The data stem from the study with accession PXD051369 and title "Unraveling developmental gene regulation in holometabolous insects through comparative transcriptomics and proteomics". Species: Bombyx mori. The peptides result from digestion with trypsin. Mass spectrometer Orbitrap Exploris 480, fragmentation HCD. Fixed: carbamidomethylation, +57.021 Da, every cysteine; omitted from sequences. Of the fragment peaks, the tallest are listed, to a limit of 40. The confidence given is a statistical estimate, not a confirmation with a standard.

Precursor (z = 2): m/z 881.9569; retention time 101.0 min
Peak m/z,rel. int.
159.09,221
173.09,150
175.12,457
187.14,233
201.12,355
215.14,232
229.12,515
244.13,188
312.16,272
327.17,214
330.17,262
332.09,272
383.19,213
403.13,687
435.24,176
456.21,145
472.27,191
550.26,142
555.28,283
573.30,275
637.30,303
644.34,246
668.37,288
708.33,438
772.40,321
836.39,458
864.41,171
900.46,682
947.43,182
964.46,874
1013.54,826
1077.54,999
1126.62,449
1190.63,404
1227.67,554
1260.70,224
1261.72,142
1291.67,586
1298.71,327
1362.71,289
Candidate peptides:
- VETAATLLQQASDM(ox)LR - 99%
Modified residues: oxidation on M14; Elemental formula: C73H127N21O27S; Theoretical neutral mass: 1761.8931 Da; Error: +3.5 ppm
Peak identities: 1077.54 y9; 964.46 y8; 1013.54 y9-CH4SO; 900.46 y8-CH4SO; 1291.67 y11; 1227.67 y11-CH4SO; 229.12 b2; 836.39 y7; 175.12 y1; 1126.62 b11; 708.33 y6; 1190.63 y10; 201.12 a2; 1298.71 y12-CH4SO; 772.40 y7-CH4SO; 637.30 y5; 1362.71 y12; 668.37 b7-H2O; 555.28 b6-H2O; 573.30 y5-CH4SO; 312.16 b3-H2O; 330.17 b3; 644.34 y6-CH4SO; 187.14 internal TL-CO; 215.14 internal TL; 383.19 b4-H2O; 244.13 internal TAA; 947.43 y8-NH3; 435.24 y3; 173.09 internal TA; 550.26 y4